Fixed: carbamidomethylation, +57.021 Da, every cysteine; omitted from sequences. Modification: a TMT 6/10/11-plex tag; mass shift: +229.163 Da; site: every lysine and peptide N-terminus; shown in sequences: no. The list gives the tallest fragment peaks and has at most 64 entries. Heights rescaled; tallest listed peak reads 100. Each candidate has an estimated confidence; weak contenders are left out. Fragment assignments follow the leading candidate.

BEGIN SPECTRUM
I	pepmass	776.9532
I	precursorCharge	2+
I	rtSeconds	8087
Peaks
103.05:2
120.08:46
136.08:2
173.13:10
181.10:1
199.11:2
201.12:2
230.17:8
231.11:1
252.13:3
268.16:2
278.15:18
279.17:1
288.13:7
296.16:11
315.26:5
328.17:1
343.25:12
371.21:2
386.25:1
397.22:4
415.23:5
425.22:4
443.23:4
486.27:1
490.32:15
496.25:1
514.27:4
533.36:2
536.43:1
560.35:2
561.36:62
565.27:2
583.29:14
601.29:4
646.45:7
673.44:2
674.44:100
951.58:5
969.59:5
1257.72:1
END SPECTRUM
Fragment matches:
b1+ +I	343.25
b2+ +F	490.32
b3+ +A	561.36
b4+ +I	674.44
b7+ +PPT	969.59
a1+	315.26
a3+	533.36
a4+	646.45
internal SI-CO	173.13
internal PT-H2O	181.10
internal PT	199.11
internal SI	201.12
internal PPT-H2O	278.15
internal PPT	296.16
internal PPTF	443.23
internal PPTFA	514.27
immonium F	120.08
whole tag	230.17
Best candidate: IFAIPPTFASIF
Confidence in the match: 99%
Mods: only the fixed ones | Mass error: +0.9 ppm | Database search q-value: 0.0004 | From protein: Ig-like domain-containing protein (A0ABI7Y275) | Location: 202-213 | Measured neutral mass: 1551.892 Da

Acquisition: The sample originates from Felis catus. The study looks for serum protein biomarkers of feline primary cardiomyopathy with congestive heart failure. Serum from cats with cardiomyopathy and congestive heart failure, cats with asymptomatic cardiomyopathy and healthy cats was compared by TMT-based quantitative proteomics. Each run is a TMT sixplex pool of five samples plus a pooled internal standard. Experimental condition: material: serum. Digestion protease: trypsin. Instrument of acquisition: Q Exactive.